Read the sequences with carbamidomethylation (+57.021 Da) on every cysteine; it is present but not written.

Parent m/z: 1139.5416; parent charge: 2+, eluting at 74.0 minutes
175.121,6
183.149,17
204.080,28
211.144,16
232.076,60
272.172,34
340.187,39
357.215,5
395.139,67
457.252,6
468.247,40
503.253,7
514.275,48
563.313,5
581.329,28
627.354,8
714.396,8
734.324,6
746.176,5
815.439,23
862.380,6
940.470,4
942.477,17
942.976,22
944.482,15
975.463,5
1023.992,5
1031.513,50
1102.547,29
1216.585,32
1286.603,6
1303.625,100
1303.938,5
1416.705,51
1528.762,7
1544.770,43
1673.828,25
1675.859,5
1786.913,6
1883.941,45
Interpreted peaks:
175.121: y(1)
183.149: int. PL-CO
204.080: a(2)
211.144: int. PL
232.076: b(2)
272.172: y(2)
340.187: int. PLE
395.139: b(3)
457.252: y(4)
468.247: int. PLEQ
503.253: int. YPLE
514.275: y(5)
581.329: int. PLEQI
627.354: y(6)
714.396: y(7)
734.324: b(6)
815.439: y(8)
862.380: b(7)
942.477: y(18)++
942.976: y(18)++ M+1
944.482: y(9)
975.463: b(8)
1031.513: y(10)
1102.547: y(11)
1216.585: y(12)
1286.603: y(13)-NH3
1303.625: y(13)
1416.705: y(14)
1544.770: y(15)
1673.828: y(16)
1786.913: y(17)
1883.941: y(18)
Proposed sequence: CAYPLEQISNASETSLGGQPR - 0.99
Calculated monoisotopic mass: 2277.0696 Da
Share of listed intensity explained: 95%
Bonds covered: 18 of 20
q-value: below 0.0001
Protein match: Phosphoenolpyruvate carboxykinase (ATP) (pckA, A1B5Z2)
Measured neutral mass: 2277.069 Da
Order taken from the database: C1-A2, G18-Q19

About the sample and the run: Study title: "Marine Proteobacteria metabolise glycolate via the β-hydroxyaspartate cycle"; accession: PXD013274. Organism: Paracoccus denitrificans PD1222. Sample conditions: strain: PD1222; material: cells; time: mid-exponential phase; extract: SDS lysate, tryptic peptides (SP3). Peptides were generated by digestion with trypsin. The spectra were recorded on Q Exactive.